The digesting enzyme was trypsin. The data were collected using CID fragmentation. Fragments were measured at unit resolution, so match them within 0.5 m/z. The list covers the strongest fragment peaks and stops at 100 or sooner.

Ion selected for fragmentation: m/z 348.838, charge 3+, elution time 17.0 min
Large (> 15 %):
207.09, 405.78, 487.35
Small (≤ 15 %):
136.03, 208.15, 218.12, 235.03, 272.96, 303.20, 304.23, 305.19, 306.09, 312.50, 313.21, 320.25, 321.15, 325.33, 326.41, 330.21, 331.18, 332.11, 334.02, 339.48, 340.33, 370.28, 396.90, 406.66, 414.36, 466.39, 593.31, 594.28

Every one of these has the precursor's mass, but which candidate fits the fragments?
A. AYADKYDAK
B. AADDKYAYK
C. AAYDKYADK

A = AYADKYDAK. Matches (b and y ions) = 8 for A, 2 for B and 4 for C.

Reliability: 99%
Peak assignments: imm(Y) = 136.03, a2 = 207.09, y2 = 218.12, b2 = 235.03, b3 = 306.09, y5^2+ = 312.50, y6^2+ = 370.28, y7^2+ = 405.78, b7^2+ = 414.36, y8^2+ = 487.35